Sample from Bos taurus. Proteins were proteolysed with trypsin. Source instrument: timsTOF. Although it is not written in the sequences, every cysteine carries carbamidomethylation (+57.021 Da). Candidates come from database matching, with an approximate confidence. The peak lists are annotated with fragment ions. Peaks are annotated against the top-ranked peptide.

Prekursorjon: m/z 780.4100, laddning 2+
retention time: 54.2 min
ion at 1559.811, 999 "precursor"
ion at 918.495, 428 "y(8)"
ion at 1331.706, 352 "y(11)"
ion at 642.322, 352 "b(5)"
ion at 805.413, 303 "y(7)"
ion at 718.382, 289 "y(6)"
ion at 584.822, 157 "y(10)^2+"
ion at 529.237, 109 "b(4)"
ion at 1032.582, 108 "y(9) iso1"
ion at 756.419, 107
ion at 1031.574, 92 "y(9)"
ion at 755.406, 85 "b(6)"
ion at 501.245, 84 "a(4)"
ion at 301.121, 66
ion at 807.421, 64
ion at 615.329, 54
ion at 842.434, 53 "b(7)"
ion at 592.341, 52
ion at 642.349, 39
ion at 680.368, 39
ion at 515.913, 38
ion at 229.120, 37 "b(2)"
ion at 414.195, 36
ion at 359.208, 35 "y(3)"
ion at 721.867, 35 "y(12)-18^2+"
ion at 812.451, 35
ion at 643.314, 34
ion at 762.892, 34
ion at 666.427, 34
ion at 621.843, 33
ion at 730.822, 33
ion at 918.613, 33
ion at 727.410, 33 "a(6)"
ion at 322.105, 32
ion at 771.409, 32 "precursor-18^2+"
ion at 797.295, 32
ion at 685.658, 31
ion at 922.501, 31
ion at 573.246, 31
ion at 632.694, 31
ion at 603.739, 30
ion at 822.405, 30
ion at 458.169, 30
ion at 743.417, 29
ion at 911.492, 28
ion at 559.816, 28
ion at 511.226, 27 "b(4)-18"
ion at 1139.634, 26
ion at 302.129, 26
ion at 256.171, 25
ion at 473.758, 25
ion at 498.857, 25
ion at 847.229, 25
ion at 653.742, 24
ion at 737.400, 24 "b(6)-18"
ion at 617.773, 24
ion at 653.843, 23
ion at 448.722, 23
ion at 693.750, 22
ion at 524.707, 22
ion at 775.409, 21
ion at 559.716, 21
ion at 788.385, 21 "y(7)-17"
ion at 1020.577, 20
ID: VEYHLLSPYVSPR (99%)
Monoisotopic mass: 1558.8144 Da | Matched intensity: 72% | From protein: Transferrin receptor protein 1 (TFRC, A0AAA9U1C1) | Location: 727-739